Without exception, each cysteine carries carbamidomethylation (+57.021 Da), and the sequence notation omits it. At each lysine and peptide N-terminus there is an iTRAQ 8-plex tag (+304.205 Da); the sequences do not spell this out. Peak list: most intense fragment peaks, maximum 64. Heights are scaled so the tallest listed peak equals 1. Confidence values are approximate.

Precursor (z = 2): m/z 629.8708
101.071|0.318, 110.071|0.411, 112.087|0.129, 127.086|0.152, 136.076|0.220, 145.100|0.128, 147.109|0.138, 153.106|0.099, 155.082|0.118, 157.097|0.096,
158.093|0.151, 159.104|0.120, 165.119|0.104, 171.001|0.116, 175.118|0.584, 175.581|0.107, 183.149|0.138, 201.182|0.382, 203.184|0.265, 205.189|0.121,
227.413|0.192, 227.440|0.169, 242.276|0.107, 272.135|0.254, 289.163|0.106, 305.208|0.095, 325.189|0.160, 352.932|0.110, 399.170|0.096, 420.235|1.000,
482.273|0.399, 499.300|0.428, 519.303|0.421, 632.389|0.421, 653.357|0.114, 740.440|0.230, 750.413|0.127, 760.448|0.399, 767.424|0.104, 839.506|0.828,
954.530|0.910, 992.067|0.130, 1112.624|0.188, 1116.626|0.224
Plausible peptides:
1) DVLQPLNR: 99%
PTMs: only the fixed ones; Elemental formula: C48[13C]7H95N16[15N]O16; Calculated mass: 1257.7348 Da; Mass error: -6.1 ppm; Bond coverage: 6 of 7; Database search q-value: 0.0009
Matched peaks:
101.071  Imm-Q
112.087  Imm-R-NH3
158.093  y1-NH3
175.118  y1
272.135  y2-NH3
289.163  y2
420.235  b1
482.273  y4-NH3
499.300  y4
519.303  b2
632.389  b3
740.440  y6
760.448  b4
839.506  y7

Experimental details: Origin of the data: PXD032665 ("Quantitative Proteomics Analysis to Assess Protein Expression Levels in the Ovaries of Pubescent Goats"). The sample was sourced from Capra hircus. Recorded for this sample: strain: Anhui white goat; material: ovary; itraq mix: prepubertal and pubertal ovaries. Digestion was done with trypsin. MS/MS acquired on Q Exactive HF.